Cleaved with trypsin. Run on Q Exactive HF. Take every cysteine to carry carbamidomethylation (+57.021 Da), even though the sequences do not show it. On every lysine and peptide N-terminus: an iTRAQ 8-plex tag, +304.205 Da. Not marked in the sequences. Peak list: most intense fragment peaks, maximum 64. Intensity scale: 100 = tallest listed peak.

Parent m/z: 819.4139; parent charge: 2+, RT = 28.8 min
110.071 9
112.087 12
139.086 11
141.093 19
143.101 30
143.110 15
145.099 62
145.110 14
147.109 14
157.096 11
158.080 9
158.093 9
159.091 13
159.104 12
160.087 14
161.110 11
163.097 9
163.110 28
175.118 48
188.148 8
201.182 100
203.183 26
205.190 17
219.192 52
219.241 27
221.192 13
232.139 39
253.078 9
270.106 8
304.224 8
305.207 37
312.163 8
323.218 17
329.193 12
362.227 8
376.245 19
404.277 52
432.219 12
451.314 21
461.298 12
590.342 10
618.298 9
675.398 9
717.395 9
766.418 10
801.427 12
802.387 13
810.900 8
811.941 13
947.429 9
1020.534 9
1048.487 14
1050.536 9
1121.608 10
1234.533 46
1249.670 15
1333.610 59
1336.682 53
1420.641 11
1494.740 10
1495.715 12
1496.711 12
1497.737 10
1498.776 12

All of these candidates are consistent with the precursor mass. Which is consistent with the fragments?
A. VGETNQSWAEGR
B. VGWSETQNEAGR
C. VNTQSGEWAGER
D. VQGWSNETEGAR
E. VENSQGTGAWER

Answer: A
Series b and y, matched ions: 11 for A, 6 for B, 6 for C, 4 for D and 5 for E.

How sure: very high
Peaks accounted for:
175.118 → y1
232.139 → y2
432.219 → y4
618.298 → y5
947.429 → y8
1048.487 → y9
1234.533 → y11
404.277 → b1
461.298 → b2
590.342 → b3
1020.534 → b7
158.093 → y1-NH3
810.900 → precursor-NH3++
112.087 → immonium R-NH3
159.091 → immonium W